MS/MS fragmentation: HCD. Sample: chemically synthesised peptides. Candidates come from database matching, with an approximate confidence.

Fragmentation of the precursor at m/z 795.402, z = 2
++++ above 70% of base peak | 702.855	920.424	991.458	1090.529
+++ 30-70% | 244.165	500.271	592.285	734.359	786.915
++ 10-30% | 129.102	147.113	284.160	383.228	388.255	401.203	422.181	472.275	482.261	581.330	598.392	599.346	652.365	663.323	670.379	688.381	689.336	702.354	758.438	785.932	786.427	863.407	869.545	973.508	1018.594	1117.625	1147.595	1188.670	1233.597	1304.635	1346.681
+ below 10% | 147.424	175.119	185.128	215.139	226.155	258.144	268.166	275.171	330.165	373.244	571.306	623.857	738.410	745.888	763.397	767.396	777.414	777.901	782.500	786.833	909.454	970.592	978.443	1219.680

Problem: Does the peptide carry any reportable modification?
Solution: Yes, specifically carbamidomethylation on C15.

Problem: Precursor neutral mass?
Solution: Taking the proton mass 1.00728 off the m/z and then multiplying by 2 gives 1588.789 Da.

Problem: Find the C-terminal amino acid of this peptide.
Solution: That is arginine (R).

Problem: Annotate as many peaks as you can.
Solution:
991.458	y10
920.424	y9
1090.529	y11
500.271	b5
734.359	y7
592.285	y5
422.181	y3
663.323	y6
482.261	b5-18
599.346	b6
472.275	a5
401.203	b4
581.330	b6-18
863.407	y8
1304.635	y13
670.379	b7
652.365	b7-18
215.139	int(TL)
258.144	int(GLS)
268.166	b3-18
330.165	int(TLD)
175.119	y1

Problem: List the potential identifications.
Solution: ATLDVVAGEAAGLSC(cam)R
Certainty: 0.99

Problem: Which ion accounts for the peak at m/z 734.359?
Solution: The peak at m/z 734.359 is assigned to y7, which represents the last 7 residues (AAGLSCR), charge 1+.

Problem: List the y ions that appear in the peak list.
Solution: y1, y3, y5, y6, y7, y8, y9, y10, y11 and y13.

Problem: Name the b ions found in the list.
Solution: b4, b5, b6 and b7.